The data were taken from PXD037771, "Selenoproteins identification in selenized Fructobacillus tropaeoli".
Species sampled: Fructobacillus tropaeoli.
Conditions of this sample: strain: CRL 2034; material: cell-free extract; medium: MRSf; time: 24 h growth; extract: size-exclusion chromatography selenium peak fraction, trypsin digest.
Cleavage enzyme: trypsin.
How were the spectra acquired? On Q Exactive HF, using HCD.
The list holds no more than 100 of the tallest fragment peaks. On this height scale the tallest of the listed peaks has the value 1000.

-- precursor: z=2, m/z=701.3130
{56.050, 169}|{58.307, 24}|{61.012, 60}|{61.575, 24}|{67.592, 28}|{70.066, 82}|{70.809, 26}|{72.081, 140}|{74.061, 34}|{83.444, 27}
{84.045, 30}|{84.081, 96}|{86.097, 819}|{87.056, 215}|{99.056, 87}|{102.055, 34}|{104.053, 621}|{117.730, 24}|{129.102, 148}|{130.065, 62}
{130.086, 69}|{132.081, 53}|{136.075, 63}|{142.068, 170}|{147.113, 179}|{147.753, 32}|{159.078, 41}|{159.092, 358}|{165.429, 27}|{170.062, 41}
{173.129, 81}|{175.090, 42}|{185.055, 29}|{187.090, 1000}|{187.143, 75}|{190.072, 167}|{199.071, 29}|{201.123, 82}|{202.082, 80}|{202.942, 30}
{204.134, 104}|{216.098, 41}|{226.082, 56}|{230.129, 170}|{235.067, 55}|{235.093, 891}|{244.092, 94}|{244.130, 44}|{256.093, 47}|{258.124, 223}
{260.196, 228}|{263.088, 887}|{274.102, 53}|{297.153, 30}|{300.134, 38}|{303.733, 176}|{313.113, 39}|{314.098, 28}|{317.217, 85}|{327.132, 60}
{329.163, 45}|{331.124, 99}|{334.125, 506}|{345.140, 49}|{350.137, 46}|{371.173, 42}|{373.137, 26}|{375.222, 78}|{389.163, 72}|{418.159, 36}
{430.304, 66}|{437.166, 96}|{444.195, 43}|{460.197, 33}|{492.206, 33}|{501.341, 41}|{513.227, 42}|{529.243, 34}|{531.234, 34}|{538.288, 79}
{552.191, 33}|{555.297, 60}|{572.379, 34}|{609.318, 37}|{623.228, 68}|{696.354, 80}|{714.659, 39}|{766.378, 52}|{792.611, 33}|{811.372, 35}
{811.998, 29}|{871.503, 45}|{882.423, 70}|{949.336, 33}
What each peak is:
Imm-K-NH3 84.08
Imm-L/I 86.10
Imm-M 104.05
y1-H2O 129.10
y1-NH3 130.09
Imm-Y 136.08
y1 147.11
int. SA 159.08
Imm-W 159.09
int. AW-CO 230.13
a2 235.09
int. ADS-H2O 256.09
int. AW 258.12
y2 260.20
b2 263.09
int. ADS 274.10
int. AWA 329.16
b3 334.13
int. ADSA 345.14
int. AYD 350.14
y3 375.22
int. MAW 389.16
int. DSAY 437.17
int. MAWA 460.20
y4 538.29
y5 609.32
y6 696.35
y7 811.37
y8 882.42
Peptide candidates:
* MMAWADSAYDIK (0.99)
Molecular formula: C62H92N14O19S2
Calculated monoisotopic mass: 1400.6105 Da
Explained intensity: 56%
Backbone bonds with an ion: 10 of 11
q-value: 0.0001
From protein: UDP-glucose 4-epimerase (FTRO_0070890, A0A3F3H110)
Protein positions: 151-162
Species: Fructobacillus tropaeoli
Likely also present: ISNESPMAAALLGK/2 at m/z 701.37, with b2 201.12, y2 204.13, y3 317.22, y4 430.30, y5 501.34, y6 572.38, y9 871.50